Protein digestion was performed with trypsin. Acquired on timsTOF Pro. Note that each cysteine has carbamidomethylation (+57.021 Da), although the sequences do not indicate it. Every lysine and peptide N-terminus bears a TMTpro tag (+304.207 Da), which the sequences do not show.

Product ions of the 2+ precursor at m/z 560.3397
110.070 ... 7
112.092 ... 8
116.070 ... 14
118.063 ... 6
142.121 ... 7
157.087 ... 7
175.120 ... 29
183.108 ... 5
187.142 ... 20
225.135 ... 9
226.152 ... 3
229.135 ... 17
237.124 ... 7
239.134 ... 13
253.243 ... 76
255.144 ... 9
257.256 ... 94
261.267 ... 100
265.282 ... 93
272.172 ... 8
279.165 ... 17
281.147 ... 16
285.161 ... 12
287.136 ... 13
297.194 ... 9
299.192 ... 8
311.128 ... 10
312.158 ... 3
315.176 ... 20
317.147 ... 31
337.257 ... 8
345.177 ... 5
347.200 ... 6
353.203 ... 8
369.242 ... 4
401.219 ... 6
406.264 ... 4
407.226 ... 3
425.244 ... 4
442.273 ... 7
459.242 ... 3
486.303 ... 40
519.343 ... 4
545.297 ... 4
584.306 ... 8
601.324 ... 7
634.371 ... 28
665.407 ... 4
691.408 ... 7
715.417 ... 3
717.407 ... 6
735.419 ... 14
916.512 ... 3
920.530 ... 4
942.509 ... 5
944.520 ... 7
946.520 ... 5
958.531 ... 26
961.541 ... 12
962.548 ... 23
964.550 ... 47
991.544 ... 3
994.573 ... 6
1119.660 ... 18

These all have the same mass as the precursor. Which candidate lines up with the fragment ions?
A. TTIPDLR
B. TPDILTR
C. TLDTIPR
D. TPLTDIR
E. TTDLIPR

C, that is, TLDTIPR.

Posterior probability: 0.99
Assignments: 175.120 -> y1+, 272.172 -> y2+, 486.303 -> y4+, 601.324 -> y5+, 406.264 -> b1+, 519.343 -> b2+, 634.371 -> b3+, 735.419 -> b4+, 255.144 -> y2-NH3+, 584.306 -> y5-NH3+, 717.407 -> b4-H2O+, 1119.660 -> prec+